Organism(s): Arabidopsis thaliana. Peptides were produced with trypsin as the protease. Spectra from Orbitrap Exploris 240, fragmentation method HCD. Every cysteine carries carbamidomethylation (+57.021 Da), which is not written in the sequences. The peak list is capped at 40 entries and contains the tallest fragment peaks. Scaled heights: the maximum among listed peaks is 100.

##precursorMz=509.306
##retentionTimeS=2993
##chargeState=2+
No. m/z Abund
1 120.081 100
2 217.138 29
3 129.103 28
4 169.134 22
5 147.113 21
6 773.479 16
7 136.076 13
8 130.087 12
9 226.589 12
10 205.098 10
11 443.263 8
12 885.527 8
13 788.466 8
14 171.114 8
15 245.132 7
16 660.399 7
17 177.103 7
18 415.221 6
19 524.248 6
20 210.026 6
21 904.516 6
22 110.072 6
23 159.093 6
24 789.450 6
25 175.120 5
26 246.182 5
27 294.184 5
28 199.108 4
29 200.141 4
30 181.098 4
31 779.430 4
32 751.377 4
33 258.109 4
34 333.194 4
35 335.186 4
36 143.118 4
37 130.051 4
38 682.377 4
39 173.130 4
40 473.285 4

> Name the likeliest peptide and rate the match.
{"IMLSDVLVK": 0.99}

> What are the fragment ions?
217.138 a2, 129.103 y1-H2O, 147.113 y1, 773.479 y7, 130.087 y1-NH3, 245.132 b2, 660.399 y6, 415.221 internal-LSDV, 904.516 y8, 246.182 y2